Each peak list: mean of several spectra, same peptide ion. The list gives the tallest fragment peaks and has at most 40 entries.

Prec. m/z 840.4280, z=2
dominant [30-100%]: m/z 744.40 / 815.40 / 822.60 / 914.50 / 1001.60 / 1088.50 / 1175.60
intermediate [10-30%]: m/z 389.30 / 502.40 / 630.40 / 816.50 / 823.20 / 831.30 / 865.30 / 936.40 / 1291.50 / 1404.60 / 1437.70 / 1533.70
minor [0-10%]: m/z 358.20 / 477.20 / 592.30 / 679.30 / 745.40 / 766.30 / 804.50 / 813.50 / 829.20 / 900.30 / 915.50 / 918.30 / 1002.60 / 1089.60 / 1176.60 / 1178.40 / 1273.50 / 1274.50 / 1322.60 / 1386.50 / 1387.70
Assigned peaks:
815.40 y7+
744.40 y6+
1088.50 y10+
1175.60 y11+
1001.60 y9+
914.50 y8+
502.40 y4+
816.50 y7+ isotope
389.30 y3+
865.30 b8+
1291.50 b12+
1533.70 b14+
1404.60 b13+
936.40 b9+
1437.70 y13+
630.40 y5+
831.30 parent-H2O++
1178.40 b11+
1322.60 y12+
1176.60 y11+ isotope
918.30 b9-H2O+
1089.60 y10+ isotope
766.30 b7+
1002.60 y9+ isotope
358.20 b3+
1273.50 b12-H2O+
1386.50 b13-H2O+
745.40 y6+ isotope
592.30 b5+
915.50 y8+ isotope
477.20 a4+
679.30 b6+
Assignment: LEDFSSSVANQLLEK, high
Molecular formula: C73H118N18O27 | Theoretical neutral mass: 1678.8414 Da | Bond coverage: 13 of 14 | Protein's organism: Schizosaccharomyces pombe | Residues whose order the peaks leave open: L1-E2

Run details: The sample is from Schizosaccharomyces pombe. Precursor fragmentation: CID. Fragment m/z values are accurate only to about 0.5.